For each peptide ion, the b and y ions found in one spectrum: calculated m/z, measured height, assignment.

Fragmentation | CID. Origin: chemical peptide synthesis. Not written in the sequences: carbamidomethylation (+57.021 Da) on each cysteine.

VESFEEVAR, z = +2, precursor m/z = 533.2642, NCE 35
[
• 175.119	2 y1
• 229.118	27 b2
• 246.156	5 y2
• 302.158	1 y5++
• 316.150	5 b3
• 345.224	5 y3
• 375.693	1 y6++
• 419.209	3 y7++
• 463.219	2 b4
• 474.267	10 y4
• 483.730	1 y8++
• 592.261	3 b5
• 603.310	15 y5
• 721.304	2 b6
• 750.378	11 y6
• 820.372	5 b7
• 837.410	100 y7
• 891.409	2 b8
• 966.453	4 y8
]

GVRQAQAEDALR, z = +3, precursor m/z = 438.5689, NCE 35
[
• 157.097	41 b2
• 157.103	41 b3++
• 175.119	9 y1
• 180.124	3 y3++
• 221.132	1 b4++
• 256.651	15 b5++
• 288.203	17 y2
• 302.158	11 y5++
• 313.198	10 b3
• 320.680	60 b6++
• 337.677	27 y6++
• 356.198	36 b7++
• 359.240	26 y3
• 401.706	39 y7++
• 420.720	70 b8++
• 441.257	1 b4
• 474.267	100 y4
• 478.233	22 b9++
• 501.254	3 y9++
• 512.294	23 b5
• 513.752	13 b10++
• 579.305	53 y10++
• 603.310	73 y5
• 640.353	29 b6
• 674.347	94 y6
• 711.390	15 b7
• 802.405	3 y7
• 840.432	1 b8
• 873.442	1 y8
• 955.459	1 b9
• 1026.496	1 b10
]

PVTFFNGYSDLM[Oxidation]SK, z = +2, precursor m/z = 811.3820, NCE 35
[
• 234.145	3 y2
• 298.176	17 b3
• 381.180	12 y3
• 430.197	7 y7++
• 445.245	17 b4
• 458.708	1 y8++
• 494.264	24 y4
• 589.263	8 y10++
• 592.313	19 b5
• 609.291	22 y5
• 662.798	5 y11++
• 696.323	60 y6
• 706.356	27 b6
• 713.321	31 y12++
• 762.856	5 y13++
• 763.377	5 b7
• 859.387	29 y7
• 916.408	86 y8
• 926.441	10 b8
• 1013.473	14 b9
• 1030.451	100 y9
• 1128.500	22 b10
• 1177.519	79 y10
• 1241.584	7 b11
• 1324.588	39 y11
• 1388.619	12 b12
• 1425.635	59 y12
• 1475.651	4 b13
• 1524.704	2 y13
]

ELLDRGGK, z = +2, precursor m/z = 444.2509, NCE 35
[
• 147.113	28 y1
• 204.134	5 y2
• 209.132	5 y4++
• 243.134	25 b2
• 261.156	10 y3
• 266.646	10 y5++
• 314.177	14 b5++
• 323.188	15 y6++
• 342.687	10 b6++
• 356.218	17 b3
• 371.198	21 b7++
• 379.730	100 y7++
• 417.257	71 y4
• 471.245	18 b4
• 532.284	37 y5
• 627.346	20 b5
• 645.368	42 y6
• 684.367	10 b6
• 741.389	40 b7
• 758.452	15 y7
]

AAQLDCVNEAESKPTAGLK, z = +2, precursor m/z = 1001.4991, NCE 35
[
• 317.218	5 y3
• 384.224	2 b4
• 388.255	7 y4
• 489.303	5 y5
• 499.251	10 b5
• 501.285	1 y10++
• 586.356	100 y6
• 622.828	2 y12++
• 659.282	9 b6
• 672.362	1 y13++
• 714.451	21 y7
• 752.377	27 y14++
• 757.351	2 b14++
• 758.350	13 b7
• 801.483	57 y8
• 809.891	12 y15++
• 843.394	3 b16++
• 866.433	30 y16++
• 872.393	10 b8
• 928.446	9 b18++
• 930.462	57 y17++
• 930.525	57 y9
• 965.981	13 y18++
• 1072.473	12 b10
• 1130.605	24 y11
• 1201.515	20 b11
• 1244.648	73 y12
• 1288.547	11 b12
• 1343.717	20 y13
• 1416.642	18 b13
• 1503.747	33 y14
• 1614.743	2 b15
• 1618.774	19 y15
• 1685.780	7 b16
• 1731.858	8 y16
• 1742.801	1 b17
• 1855.885	3 b18
• 1859.917	1 y17
]